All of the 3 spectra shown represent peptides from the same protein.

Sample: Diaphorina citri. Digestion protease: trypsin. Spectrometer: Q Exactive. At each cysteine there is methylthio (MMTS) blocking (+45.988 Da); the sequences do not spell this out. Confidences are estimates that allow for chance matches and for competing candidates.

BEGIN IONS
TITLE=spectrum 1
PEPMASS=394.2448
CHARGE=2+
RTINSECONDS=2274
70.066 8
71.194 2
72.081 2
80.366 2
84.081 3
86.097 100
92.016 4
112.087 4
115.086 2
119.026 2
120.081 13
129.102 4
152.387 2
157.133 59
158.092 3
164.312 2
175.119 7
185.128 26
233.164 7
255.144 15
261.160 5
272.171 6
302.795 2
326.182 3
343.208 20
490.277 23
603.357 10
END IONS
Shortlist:
1) ALLFAPR | 99%
Matched peaks:
70.066	immonium P
86.097	immonium L/I
112.087	immonium R-NH3
120.081	immonium F
157.133	a2
158.092	y1-NH3
175.119	y1
185.128	b2
233.164	LF-CO internal
255.144	y2-NH3
261.160	LF internal
272.171	y2
326.182	y3-NH3
343.208	y3
490.277	y4
603.357	y5

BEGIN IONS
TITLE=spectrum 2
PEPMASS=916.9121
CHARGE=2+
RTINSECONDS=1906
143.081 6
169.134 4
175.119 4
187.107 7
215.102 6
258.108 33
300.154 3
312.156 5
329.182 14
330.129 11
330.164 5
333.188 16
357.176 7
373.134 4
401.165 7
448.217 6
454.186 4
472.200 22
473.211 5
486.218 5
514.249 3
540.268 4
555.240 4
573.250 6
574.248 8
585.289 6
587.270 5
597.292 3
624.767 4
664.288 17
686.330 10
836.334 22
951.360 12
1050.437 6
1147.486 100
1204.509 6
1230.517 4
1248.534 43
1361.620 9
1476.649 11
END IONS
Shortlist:
1) AADVDITPVDGDSEDASR | 99%
Matched peaks:
143.081	b2
175.119	y1
187.107	DV-CO internal
215.102	DV internal
258.108	b3
312.156	PVD internal
329.182	a4
330.129	DVD internal
330.164	DIT internal
333.188	y3
357.176	b4
401.165	ADVD internal
448.217	y4
454.186	b5-H2O
472.200	b5
574.248	y11(2+)
585.289	b6
624.767	y12(2+)
664.288	y6
686.330	b7
836.334	y8
951.360	y9
1050.437	y10
1147.486	y11
1230.517	y12-H2O
1248.534	y12
1361.620	y13
1476.649	y14

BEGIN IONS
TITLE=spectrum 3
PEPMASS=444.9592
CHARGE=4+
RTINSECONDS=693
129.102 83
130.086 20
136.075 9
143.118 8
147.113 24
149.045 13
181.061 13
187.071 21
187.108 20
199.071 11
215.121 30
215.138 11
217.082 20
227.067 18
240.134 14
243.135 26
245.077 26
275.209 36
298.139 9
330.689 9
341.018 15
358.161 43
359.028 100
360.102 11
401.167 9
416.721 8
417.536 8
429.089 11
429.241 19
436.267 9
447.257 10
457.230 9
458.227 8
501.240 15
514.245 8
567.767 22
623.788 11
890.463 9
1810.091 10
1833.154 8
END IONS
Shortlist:
1) IEDVGEDEDAEKGDKK | 99%
Matched peaks:
129.102	y1-H2O
130.086	y1-NH3
147.113	y1
187.108	y3-NH3(2+)
215.138	a2
243.135	b2
275.209	y2
358.161	b3
360.102	DED internal
401.167	EDVG internal
429.241	y4-H2O
447.257	y4
457.230	b4
514.245	b5
567.767	y10(2+)
890.463	y8

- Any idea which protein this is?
  Heat shock protein 83 (LOC103508055, A0A1S3CZA5).

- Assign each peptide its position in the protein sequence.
  IEDVGEDEDAEKGDKK (249-264), ALLFAPR (329-335), AADVDITPVDGDSEDASR (701-718).

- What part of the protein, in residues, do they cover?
  6% of the protein: 41 of 723 residues.